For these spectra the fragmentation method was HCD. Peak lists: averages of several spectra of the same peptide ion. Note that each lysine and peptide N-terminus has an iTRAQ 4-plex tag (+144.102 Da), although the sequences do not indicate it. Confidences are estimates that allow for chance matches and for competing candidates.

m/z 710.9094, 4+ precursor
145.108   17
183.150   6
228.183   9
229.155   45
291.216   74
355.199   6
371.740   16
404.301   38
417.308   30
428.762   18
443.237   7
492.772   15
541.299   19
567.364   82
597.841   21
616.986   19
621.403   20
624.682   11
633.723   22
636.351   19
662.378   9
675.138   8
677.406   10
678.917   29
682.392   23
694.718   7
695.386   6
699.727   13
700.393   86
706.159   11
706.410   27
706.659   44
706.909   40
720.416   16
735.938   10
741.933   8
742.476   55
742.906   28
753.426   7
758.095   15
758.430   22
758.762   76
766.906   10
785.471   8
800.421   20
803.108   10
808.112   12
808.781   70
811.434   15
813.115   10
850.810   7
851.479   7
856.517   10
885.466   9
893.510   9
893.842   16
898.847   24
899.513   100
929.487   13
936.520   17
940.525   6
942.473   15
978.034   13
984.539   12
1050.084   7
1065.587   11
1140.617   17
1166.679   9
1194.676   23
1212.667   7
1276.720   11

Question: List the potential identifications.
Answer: KPLDNIKDNVGKMEDYIK
Conf.: 0.99

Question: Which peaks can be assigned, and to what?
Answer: 291.216: y1 +K, 404.301: y2 +I, 567.364: y3 +Y, 682.392: y4 +D, 811.434: y5 +E, 942.473: y6 +M, 636.351: y8++ +GK, 742.906: y10++ +NV, 800.421: y11++ +D, 936.520: y12++ +K, 624.682: y12+++, 662.378: y13+++ +I, 1050.084: y14++ +N, 700.393: y14+++, 1212.667: y17++ +PLD, 808.781: y17+++, 417.308: b1 +K, 742.476: b4 +PLD, 371.740: b4++, 856.517: b5 +N, 428.762: b5++, 621.403: b7++ +IK, 678.917: b8++ +D, 735.938: b9++ +N, 785.471: b10++ +V, 633.723: b12+++ +GK, 677.406: b13+++ +M, 720.416: b14+++ +E, 758.762: b15+++ +D, 813.115: b16+++ +Y, 850.810: b17+++ +I, 706.410: precursor-H2O++++, 706.659: precursor-NH3++++, 145.108: cleaved tag, 706.909: precursor-NH3++++ iso1

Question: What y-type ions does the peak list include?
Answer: y1, y2, y3, y4, y5, y6, y8, y10, y11, y12, y13, y14 and y17.

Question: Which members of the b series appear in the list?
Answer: b1, b4, b5, b7, b8, b9, b10, b12, b13, b14, b15, b16 and b17.

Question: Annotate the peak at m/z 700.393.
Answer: The peak at m/z 700.393 is y14+++: the last 14 residues (NIKDNVGKMEDYIK), charge 3+.